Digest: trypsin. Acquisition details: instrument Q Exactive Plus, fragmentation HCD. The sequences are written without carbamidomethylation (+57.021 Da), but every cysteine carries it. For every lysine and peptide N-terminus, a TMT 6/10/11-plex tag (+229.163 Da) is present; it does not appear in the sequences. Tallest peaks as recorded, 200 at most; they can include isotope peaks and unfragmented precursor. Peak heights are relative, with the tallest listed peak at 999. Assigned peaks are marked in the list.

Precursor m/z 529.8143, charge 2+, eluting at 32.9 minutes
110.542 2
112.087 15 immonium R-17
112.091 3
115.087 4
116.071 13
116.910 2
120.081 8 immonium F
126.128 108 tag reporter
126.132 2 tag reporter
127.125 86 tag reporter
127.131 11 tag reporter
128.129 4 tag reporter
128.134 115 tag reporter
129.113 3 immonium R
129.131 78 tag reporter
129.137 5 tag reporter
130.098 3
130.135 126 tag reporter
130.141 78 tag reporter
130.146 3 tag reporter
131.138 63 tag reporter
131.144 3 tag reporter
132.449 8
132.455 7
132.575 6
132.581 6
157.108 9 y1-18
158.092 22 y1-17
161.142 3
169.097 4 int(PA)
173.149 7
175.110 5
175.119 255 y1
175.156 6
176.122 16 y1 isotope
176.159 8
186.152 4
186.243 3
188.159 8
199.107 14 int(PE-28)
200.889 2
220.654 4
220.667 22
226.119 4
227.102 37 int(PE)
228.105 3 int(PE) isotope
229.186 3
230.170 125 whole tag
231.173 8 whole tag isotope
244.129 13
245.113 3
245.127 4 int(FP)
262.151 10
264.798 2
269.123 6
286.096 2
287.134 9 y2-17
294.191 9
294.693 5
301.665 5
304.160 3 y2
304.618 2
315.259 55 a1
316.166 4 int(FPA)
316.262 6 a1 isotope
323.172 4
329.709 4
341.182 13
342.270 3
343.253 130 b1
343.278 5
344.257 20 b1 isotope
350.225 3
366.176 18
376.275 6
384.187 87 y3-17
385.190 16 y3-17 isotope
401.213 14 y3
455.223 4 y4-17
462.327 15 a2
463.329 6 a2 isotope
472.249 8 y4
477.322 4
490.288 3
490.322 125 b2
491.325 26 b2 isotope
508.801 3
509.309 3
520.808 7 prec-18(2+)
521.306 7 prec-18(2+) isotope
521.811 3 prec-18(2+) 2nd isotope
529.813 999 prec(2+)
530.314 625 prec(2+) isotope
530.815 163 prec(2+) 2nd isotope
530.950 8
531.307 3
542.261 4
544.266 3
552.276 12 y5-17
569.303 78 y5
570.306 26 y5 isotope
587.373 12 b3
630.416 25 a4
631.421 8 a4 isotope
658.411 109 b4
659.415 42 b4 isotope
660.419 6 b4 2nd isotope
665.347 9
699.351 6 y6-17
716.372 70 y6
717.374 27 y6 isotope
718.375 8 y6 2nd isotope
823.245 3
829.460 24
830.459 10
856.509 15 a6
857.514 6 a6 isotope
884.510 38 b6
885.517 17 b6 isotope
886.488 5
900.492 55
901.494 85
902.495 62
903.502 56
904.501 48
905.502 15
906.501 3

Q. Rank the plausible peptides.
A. LFPAPER - 99%

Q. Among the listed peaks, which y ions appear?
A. y1, y2, y3, y4, y5 and y6.

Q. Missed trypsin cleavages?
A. None.

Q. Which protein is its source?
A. Biotin attachment protein (E8L03_05445, A0ABX6NCS3), residues 116 to 122; it is shared, with other genes numbering 1.

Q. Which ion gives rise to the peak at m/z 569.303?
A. What appears at m/z 569.303 is y5, namely the last 5 residues (PAPER), charge 1+.